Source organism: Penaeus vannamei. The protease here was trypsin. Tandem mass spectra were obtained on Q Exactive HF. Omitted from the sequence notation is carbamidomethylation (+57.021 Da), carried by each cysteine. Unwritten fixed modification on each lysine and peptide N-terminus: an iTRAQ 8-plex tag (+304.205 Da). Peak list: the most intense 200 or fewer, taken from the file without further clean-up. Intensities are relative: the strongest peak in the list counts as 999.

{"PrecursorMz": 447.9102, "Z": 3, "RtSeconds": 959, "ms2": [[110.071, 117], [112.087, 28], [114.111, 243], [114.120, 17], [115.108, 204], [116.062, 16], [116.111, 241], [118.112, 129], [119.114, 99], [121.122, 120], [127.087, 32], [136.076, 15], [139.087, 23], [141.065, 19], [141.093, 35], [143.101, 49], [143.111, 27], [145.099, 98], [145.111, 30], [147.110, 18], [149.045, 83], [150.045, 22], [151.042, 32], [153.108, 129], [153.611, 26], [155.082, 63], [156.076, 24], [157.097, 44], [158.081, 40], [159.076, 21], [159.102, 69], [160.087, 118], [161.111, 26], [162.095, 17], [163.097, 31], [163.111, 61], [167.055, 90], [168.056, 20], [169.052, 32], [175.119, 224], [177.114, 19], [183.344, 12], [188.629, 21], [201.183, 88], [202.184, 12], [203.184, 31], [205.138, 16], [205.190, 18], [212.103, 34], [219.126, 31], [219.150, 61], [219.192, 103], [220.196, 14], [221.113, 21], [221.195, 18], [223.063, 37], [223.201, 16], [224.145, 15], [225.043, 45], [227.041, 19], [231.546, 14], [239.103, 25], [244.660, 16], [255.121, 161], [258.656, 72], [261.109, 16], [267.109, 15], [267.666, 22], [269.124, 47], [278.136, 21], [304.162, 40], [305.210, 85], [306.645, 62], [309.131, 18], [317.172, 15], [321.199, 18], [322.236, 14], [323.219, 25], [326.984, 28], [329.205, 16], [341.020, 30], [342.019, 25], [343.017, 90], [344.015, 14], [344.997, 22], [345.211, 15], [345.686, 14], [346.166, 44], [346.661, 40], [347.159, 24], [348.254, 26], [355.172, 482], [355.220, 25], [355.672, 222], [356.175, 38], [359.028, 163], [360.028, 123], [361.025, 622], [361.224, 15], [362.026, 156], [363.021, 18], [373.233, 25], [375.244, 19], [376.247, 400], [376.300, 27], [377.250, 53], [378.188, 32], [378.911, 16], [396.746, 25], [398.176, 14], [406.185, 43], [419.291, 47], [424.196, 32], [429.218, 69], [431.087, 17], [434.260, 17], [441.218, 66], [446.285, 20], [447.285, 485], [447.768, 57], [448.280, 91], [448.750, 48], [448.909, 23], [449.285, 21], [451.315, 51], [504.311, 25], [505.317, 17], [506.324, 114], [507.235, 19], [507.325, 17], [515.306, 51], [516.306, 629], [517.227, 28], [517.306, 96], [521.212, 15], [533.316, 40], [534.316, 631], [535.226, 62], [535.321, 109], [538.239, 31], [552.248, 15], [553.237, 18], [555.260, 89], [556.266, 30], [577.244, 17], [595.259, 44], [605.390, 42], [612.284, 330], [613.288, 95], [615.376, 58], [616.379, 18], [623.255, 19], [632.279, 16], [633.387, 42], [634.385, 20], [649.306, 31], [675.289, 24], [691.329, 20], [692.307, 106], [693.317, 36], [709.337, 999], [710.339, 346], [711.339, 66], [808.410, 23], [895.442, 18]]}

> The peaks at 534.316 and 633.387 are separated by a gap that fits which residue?
The difference is 99.071, which corresponds to valine (V), residue mass 99.068.

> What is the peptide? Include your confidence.
AASVPGNHER
Confidence: confident
Not ruled out: nothing close

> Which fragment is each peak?
immonium H (110.071); immonium R-NH3 (112.087); tag reporter (114.111); tag reporter (114.120); tag reporter (115.108); tag reporter (116.111); tag reporter (118.112); tag reporter (119.114); tag reporter (121.122); internal-PG-CO (127.087); internal-AS-H2O (141.065); internal-PG (155.082); internal-AS (159.076); y(1) (175.119); y(3)++ (221.113); internal-HE (267.109); y(4)-H2O++ (269.124); y(4)++ (278.136); y(2) (304.162); intact tag (305.210); y(5)++ (306.645); internal-GNH (309.131); y(6)-H2O++ (346.166); y(6)-NH3++ (346.661); y(6)-NH3++ M+1 (347.159); a(1) (348.254); y(6)++ (355.172); y(6)++ M+1 (355.672); y(6)++ M+2 (356.175); b(1) (376.247); b(1) M+1 (377.250); internal-PGNH (406.185); a(2) (419.291); y(3)-NH3 (424.196); y(3) (441.218); a(3) (506.324); a(3) M+1 (507.325); b(3)-H2O (516.306); b(3)-H2O M+1 (517.306); b(3) (534.316); internal-PGNHE (535.226); b(3) M+1 (535.321); y(4)-NH3 (538.239); y(4) (555.260); y(4) M+1 (556.266); y(5)-NH3 (595.259); a(4) (605.390); y(5) (612.284); y(5) M+1 (613.288); b(4)-H2O (615.376); b(4)-H2O M+1 (616.379); b(4) (633.387); b(4) M+1 (634.385); y(6)-H2O (691.329); y(6)-NH3 (692.307); y(6)-NH3 M+1 (693.317); y(6) (709.337); y(6) M+1 (710.339); y(6) M+2 (711.339); y(7) (808.410); y(8) (895.442)

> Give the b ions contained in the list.
b1, b3 and b4.

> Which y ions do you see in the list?
y1, y2, y3, y4, y5, y6, y7 and y8.